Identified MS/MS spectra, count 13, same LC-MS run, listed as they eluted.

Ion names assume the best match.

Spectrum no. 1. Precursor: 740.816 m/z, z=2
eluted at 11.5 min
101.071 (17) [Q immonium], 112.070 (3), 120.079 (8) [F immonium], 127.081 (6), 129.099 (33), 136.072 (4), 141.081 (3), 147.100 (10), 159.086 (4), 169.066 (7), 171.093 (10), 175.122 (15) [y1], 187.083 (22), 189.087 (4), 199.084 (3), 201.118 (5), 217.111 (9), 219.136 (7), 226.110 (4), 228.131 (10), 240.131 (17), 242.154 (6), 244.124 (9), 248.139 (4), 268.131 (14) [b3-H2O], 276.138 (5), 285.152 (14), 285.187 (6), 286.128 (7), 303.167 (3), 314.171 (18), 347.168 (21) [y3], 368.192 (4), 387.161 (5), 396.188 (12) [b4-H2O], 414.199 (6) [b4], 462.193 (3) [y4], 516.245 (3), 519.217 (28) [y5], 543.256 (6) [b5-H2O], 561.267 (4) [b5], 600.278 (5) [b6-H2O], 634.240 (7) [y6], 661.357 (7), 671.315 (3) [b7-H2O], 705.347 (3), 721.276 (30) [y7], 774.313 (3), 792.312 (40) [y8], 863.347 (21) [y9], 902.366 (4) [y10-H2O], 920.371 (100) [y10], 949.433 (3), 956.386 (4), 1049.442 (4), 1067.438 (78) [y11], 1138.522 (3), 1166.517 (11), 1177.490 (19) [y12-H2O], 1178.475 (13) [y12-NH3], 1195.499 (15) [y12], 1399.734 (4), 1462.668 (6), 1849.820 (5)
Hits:
1. EGVQFGAASDGDGDR	99%

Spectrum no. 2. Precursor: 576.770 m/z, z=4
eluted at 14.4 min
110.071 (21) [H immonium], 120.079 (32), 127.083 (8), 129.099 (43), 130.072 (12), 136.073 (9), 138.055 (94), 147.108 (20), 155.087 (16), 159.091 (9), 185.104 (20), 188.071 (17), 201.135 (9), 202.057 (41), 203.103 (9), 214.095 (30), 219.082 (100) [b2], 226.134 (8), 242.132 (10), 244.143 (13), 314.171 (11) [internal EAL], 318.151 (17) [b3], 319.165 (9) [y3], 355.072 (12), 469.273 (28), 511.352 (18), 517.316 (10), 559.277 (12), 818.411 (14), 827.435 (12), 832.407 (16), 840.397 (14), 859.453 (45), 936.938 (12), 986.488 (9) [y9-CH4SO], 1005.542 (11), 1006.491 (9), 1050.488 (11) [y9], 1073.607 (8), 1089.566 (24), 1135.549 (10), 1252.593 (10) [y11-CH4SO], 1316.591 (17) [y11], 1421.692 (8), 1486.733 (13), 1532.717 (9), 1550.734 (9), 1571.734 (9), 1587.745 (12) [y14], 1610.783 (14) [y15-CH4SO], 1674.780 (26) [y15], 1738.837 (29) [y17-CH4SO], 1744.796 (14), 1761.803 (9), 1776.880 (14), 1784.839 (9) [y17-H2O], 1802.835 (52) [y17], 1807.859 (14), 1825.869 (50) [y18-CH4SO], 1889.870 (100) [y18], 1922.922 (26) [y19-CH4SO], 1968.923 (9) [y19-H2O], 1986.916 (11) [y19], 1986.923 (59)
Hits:
1. AM(+15.99)VPSGASTGIHEALEM(+15.99)RDGDK	90%

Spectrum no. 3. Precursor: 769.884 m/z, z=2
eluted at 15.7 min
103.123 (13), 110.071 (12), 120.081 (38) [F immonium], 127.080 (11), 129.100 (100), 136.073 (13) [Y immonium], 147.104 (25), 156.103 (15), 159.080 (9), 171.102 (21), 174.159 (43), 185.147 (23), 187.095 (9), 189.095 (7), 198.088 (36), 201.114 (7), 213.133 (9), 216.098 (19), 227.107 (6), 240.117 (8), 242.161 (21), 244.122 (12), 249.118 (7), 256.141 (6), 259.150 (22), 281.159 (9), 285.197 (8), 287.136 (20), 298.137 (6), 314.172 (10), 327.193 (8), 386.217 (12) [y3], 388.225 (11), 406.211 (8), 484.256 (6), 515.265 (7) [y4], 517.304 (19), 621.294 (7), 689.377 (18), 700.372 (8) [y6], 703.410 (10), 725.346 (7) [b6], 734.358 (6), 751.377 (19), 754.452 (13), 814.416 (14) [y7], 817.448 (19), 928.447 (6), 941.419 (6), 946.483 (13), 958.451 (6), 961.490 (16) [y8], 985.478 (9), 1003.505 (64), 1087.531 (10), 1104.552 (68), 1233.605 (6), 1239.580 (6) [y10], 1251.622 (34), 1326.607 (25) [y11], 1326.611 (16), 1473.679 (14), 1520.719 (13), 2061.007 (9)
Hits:
1. LVSDYFNGKEPNR	90%
Probable second peptide in the scan: ASGAFTGENSVEQIK/2 at m/z 769.38, with b3 216.098, b4 287.136, y7 817.448, y8 946.483, y9 1003.505, y10 1104.552, y11 1251.622

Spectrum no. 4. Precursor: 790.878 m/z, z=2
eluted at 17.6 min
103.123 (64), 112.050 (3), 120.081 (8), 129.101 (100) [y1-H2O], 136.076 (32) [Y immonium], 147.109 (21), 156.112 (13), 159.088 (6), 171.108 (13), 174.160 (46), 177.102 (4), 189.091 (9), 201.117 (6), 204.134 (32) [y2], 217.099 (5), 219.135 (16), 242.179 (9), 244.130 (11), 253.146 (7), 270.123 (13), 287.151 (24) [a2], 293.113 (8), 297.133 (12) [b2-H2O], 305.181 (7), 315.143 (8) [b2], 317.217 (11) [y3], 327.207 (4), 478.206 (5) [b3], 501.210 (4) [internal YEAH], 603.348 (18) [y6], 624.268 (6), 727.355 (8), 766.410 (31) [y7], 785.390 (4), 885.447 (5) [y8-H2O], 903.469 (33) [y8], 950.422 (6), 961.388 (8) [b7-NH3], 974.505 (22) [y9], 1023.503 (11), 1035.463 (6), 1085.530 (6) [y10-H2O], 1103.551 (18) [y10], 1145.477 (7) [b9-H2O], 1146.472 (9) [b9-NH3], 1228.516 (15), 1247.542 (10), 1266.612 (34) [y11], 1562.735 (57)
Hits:
1. QWYEAHYGQTLGK	99%

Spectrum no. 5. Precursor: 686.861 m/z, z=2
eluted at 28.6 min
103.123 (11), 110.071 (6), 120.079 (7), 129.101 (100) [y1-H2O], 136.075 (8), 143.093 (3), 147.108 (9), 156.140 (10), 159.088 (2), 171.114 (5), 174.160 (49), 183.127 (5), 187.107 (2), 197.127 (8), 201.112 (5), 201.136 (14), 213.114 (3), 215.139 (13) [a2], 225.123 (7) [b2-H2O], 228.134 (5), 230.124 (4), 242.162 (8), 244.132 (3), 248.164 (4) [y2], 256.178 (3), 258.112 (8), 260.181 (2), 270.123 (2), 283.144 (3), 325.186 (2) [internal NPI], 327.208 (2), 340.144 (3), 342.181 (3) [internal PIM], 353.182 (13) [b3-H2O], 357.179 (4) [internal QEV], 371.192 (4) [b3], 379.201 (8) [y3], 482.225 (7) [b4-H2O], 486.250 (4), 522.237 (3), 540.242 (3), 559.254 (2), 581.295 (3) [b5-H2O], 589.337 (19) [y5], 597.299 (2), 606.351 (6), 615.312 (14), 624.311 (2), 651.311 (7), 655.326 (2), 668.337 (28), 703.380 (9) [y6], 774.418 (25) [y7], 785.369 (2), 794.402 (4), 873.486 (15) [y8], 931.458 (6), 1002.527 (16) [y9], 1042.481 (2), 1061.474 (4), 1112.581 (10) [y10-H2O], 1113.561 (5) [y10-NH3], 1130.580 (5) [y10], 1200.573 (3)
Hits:
1. ELQEVANPIMTK	99%

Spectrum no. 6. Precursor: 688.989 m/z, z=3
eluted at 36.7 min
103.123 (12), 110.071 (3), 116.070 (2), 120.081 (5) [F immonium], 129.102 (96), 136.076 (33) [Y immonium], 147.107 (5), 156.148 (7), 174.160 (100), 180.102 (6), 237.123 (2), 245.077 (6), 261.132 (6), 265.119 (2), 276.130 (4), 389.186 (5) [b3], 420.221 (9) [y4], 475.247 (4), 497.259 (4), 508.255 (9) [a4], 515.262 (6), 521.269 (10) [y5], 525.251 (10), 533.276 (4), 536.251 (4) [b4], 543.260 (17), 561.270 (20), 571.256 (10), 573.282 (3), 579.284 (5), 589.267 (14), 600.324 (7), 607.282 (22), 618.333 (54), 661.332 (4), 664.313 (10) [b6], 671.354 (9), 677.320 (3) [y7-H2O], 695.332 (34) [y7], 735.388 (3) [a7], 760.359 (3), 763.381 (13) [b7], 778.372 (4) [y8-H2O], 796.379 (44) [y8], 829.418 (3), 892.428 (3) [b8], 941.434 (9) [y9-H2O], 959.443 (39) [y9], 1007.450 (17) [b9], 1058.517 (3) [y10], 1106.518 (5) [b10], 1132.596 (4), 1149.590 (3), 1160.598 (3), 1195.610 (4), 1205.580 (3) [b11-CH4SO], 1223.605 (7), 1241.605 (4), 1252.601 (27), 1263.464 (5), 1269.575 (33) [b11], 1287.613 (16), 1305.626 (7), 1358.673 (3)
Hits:
1. LM(+15.99)QFAGVEDVYTSSTGSTR	99%

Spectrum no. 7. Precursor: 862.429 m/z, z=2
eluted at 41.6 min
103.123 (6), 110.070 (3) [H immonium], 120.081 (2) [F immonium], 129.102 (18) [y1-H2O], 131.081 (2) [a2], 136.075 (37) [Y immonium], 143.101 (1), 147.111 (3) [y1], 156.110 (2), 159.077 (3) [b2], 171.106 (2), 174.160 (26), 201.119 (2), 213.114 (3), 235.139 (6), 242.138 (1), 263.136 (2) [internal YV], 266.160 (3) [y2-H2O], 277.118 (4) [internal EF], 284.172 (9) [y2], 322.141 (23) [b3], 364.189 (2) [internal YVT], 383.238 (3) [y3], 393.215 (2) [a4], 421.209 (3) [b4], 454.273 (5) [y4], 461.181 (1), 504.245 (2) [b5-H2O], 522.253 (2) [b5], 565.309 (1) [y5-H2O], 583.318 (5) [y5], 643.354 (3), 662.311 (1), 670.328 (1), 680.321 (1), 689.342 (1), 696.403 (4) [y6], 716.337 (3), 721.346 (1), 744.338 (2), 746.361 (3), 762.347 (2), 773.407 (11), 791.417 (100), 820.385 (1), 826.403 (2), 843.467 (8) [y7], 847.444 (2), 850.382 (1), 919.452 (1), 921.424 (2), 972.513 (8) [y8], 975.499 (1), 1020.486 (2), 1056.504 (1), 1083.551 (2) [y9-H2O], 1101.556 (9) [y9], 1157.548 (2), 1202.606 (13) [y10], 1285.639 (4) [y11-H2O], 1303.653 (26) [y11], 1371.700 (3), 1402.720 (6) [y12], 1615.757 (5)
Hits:
1. SAYVTTEEFIEAVHK	99%

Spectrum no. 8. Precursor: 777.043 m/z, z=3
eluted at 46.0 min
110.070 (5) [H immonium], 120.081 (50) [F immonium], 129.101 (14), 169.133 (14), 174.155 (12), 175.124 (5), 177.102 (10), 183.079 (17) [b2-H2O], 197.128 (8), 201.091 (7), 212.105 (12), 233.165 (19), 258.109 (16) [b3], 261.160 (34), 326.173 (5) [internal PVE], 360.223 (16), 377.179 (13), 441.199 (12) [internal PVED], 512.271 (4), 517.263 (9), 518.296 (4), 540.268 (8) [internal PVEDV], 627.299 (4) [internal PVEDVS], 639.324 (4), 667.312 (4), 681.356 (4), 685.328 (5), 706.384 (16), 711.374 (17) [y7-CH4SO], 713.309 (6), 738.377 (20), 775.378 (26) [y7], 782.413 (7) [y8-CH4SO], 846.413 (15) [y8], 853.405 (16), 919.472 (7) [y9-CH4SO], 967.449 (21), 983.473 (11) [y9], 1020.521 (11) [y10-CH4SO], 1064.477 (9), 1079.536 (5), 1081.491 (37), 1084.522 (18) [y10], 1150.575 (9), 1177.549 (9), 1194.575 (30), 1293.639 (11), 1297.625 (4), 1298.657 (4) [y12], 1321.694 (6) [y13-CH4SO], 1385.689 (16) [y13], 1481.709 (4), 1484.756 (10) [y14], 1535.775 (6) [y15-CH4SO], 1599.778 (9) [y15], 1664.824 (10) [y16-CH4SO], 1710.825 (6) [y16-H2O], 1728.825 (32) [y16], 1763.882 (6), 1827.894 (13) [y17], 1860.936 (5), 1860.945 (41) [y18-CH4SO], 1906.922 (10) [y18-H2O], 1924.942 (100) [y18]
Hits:
1. EAGFPVEDVSTITHAPEM(+15.99)LGGR	99%

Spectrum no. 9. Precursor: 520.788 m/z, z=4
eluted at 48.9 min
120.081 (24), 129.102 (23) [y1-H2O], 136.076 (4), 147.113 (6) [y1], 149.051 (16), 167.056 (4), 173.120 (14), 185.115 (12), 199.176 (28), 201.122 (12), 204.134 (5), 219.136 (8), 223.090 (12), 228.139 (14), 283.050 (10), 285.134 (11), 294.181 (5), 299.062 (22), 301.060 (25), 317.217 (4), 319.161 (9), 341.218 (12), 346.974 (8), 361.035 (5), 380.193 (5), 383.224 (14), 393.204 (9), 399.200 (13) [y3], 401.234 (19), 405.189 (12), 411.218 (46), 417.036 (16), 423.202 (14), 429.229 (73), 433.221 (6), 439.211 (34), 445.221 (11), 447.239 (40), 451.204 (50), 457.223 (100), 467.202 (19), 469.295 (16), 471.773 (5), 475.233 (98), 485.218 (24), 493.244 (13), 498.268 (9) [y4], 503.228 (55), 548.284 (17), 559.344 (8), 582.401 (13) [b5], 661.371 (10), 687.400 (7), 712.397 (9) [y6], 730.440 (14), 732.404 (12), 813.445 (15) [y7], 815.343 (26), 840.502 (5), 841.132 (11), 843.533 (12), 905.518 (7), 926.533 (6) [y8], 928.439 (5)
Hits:
1. KLNLILDDGGDLTTLVHDK	90%

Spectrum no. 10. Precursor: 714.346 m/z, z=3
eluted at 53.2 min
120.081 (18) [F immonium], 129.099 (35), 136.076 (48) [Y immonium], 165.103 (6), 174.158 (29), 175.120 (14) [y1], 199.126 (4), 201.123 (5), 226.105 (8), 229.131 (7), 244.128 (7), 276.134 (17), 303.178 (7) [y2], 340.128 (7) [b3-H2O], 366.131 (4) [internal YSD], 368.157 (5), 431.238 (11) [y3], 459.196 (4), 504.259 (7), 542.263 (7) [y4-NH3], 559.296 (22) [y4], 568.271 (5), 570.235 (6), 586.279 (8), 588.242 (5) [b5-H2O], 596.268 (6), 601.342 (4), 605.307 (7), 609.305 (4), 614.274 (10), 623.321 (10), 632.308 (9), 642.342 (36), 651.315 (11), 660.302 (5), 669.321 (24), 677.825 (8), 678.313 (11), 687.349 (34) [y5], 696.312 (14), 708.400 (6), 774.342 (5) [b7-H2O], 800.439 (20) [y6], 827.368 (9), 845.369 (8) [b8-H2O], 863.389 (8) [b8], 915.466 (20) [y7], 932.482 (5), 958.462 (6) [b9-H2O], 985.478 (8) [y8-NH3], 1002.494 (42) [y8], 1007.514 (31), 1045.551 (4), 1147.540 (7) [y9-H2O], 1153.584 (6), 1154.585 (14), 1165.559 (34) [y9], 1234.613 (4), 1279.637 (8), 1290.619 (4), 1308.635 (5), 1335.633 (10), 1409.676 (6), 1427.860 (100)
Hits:
1. ENNFTVSAIYSDLQQQQR	99%

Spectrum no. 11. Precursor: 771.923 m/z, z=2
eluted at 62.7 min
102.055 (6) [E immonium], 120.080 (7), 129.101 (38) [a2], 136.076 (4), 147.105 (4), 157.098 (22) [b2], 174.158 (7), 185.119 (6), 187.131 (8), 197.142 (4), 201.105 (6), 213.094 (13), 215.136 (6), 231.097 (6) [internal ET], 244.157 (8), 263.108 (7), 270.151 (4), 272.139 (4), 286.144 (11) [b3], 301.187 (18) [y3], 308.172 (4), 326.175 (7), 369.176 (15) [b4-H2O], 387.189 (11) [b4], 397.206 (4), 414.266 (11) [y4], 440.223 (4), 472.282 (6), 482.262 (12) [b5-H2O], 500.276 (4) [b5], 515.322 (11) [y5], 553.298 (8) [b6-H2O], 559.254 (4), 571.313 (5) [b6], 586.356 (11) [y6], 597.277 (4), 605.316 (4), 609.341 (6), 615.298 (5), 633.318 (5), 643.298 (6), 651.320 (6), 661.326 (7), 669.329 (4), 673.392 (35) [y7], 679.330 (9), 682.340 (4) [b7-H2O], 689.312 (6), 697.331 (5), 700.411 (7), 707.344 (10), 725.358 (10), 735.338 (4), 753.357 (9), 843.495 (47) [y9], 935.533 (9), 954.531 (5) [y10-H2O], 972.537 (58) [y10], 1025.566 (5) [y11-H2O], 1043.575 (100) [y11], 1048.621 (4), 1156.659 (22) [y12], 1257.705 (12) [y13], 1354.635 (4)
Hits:
1. GVETLAEAVSATLGPK	99%

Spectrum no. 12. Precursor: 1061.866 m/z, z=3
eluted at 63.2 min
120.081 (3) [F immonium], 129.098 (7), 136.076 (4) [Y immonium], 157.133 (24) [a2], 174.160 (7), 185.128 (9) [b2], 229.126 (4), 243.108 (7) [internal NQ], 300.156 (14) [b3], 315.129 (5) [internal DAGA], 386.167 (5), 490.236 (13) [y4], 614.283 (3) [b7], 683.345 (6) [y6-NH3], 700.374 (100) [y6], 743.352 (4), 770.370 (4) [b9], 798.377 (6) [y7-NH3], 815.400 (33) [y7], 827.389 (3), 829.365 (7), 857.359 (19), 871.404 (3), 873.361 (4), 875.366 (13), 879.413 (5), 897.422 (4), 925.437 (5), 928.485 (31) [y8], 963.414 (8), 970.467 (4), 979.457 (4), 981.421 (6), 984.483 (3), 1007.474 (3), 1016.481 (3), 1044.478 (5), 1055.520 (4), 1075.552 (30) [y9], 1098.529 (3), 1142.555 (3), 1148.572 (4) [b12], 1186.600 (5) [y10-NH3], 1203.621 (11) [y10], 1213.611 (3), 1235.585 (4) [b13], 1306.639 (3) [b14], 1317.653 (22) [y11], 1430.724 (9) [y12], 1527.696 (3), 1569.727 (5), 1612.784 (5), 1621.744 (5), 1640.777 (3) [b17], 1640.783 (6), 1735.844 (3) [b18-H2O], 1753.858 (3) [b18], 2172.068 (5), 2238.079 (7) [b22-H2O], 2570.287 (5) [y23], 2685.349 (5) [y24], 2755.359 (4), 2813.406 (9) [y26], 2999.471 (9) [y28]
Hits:
1. AIDAGADGVQIHSANGYLLNQFLDPISNNR	99%

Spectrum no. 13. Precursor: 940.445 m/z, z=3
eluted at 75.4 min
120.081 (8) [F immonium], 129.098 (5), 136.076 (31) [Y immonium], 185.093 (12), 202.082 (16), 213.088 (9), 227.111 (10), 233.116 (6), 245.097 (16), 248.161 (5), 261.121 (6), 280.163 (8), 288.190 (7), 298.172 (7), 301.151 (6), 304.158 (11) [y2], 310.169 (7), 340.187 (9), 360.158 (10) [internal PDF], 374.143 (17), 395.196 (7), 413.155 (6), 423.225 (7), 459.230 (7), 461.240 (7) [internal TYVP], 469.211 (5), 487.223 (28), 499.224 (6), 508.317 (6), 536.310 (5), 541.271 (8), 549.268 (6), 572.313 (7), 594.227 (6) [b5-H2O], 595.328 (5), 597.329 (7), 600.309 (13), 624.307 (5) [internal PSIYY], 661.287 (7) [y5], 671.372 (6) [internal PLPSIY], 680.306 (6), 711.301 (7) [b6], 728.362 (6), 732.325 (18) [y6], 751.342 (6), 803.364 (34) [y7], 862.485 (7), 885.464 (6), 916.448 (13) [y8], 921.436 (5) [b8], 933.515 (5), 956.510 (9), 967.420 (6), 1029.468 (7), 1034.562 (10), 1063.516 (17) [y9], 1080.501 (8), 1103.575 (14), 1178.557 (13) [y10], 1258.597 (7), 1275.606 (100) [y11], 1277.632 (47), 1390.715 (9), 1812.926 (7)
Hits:
1. EMSTYVPLPSIYYPDFIAANQDER	90%

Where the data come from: The digest was prepared with trypsin.